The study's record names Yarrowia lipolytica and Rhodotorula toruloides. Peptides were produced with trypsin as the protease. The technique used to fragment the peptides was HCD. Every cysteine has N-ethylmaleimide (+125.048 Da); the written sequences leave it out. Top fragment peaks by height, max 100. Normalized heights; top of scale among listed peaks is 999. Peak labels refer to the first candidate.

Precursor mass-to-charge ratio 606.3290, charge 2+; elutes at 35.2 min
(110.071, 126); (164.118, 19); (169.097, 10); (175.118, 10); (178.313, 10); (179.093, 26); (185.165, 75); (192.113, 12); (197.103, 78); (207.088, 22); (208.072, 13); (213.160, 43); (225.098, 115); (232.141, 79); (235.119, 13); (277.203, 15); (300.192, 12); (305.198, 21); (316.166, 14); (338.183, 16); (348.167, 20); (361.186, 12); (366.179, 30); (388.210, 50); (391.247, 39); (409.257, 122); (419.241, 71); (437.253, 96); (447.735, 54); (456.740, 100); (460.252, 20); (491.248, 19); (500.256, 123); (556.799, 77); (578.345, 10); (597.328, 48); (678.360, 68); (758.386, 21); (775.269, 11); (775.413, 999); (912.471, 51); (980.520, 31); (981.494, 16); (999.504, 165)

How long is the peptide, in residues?
It contains 11 residues.

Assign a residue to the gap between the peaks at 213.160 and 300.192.
The difference is 87.032, which corresponds to serine (S), residue mass 87.032.

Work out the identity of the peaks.
175.118 = y1 +R | 232.141 = y2 +G | 361.186 = y3 +E | 460.252 = y4 +V | 678.360 = y6 +AF | 775.413 = y7 +P | 388.210 = y7^2+ | 912.471 = y8 +H | 456.740 = y8^2+ | 999.504 = y9 +S | 500.256 = y9^2+ | 556.799 = y10^2+ +L | 213.160 = b2 +VL | 300.192 = b3 +S | 437.253 = b4 +H | 980.520 = b9 | 758.386 = y7-17 | 447.735 = y8-18^2+ | 981.494 = y9-18 | 491.248 = y9-18^2+ | 419.241 = b4-18 | 185.165 = a2 | 409.257 = a4 | 597.328 = p-18^2+ | 169.097 = PA internal | 197.103 = SH-28 internal | 207.088 = SH-18 internal | 225.098 = SH internal | 235.119 = HP internal | 316.166 = PAF internal | 338.183 = LSH internal | 110.071 = H immonium

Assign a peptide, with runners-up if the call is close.
VLSHPAFVEGR
Confidence: 99%

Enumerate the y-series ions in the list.
y1, y2, y3, y4, y6, y7, y8, y9 and y10.

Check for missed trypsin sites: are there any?
None were missed.

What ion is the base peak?
m/z 775.413: y7, the last 7 residues (PAFVEGR), charge 1+.

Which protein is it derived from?
Pyruvate carboxylase (FGENESH: predicted gene_9.320, A0A0K3CJJ9, Rhodotorula toruloides), residues 465 to 475 (shared; other genes: 1).